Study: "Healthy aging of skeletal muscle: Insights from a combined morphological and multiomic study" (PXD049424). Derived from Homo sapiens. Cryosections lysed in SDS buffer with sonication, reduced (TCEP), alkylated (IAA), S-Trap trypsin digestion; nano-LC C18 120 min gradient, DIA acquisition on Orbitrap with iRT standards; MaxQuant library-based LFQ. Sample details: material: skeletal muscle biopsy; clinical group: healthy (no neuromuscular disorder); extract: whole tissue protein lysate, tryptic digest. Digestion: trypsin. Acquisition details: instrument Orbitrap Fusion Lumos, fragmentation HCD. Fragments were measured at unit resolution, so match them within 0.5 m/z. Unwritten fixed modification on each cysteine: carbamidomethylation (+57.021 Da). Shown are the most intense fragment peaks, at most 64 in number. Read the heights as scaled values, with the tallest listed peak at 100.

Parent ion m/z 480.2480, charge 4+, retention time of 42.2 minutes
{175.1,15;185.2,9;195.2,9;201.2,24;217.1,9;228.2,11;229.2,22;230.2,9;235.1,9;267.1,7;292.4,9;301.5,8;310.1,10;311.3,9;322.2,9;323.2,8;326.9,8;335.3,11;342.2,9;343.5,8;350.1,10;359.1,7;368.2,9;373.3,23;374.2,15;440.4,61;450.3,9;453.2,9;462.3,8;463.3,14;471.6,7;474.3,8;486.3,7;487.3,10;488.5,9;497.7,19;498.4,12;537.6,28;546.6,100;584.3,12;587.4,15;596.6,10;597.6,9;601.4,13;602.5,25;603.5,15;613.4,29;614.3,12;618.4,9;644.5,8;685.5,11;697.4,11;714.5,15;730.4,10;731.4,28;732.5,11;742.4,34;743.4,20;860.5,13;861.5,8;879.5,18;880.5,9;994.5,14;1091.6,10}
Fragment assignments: y1 +R (175.1), y2 +F (322.2), y3 +Q (450.3), y4 +Y (613.4), y5 +E (742.4), y6 +H (879.5), y6++ (440.4), y7 +D (994.5), y8 +P (1091.6), y8++ (546.6), b4 (487.3), b5 +N (601.4), b5++ (301.5), b6 +L (714.5), b3-NH3 (342.2), b5-NH3 (584.3), b6-NH3 (697.4), b11-H2O++ (644.5), y4 iso1 (614.3), y5 iso1 (743.4), y6 iso1 (880.5)
Ranked matches:
- MKVQNLLPDHEYQFR - confident
Mods: none
Share of listed intensity explained: 45%
Bond coverage: 11 of 14
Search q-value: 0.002
Protein: Titin (TTN, Q8WZ42)
Residues: 19382-19396
Taxon: Homo sapiens
Order not shown by the fragments: M1-Q4